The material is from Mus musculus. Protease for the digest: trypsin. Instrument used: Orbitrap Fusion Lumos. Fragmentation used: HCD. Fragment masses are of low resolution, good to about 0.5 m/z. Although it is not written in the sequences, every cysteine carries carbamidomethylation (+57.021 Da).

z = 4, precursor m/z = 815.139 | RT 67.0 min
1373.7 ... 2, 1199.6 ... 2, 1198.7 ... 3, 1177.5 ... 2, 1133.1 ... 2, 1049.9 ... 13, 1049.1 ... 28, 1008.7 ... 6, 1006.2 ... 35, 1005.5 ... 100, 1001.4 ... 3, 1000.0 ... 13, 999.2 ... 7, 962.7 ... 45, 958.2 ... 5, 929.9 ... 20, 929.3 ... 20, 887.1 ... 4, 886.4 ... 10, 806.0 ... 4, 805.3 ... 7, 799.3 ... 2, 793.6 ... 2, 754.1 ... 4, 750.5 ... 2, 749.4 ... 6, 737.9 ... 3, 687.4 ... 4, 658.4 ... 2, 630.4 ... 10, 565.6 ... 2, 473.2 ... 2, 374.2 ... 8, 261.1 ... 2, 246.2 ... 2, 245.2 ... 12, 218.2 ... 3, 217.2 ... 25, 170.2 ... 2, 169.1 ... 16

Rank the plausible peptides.
- LMEVEQDQRITAEEAISHEWISGNAASDK, probability 99%

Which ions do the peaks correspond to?
a2 (217.2), b2 (245.2), b3 (374.2), b9²⁺ (565.6), y8 (749.4), y8 isotope (750.5), y22³⁺ (805.3), y24³⁺ (886.4), b16²⁺ or y25³⁺ (929.3), y18²⁺ (958.2), y27³⁺ (1005.5), y19²⁺ (1008.7), y28³⁺ (1049.1), y11 (1177.5)

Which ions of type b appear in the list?
b2, b3 and b9.

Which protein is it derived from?
CaM kinase-like vesicle-associated protein (Camkv, Q3UHL1), residues 266 to 294.

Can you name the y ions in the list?
y8, y11, y18, y19, y22, y24, y27 and y28.

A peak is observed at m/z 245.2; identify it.
Peak at m/z 245.2, assigned b2: the first 2 residues (LM), charge 1+.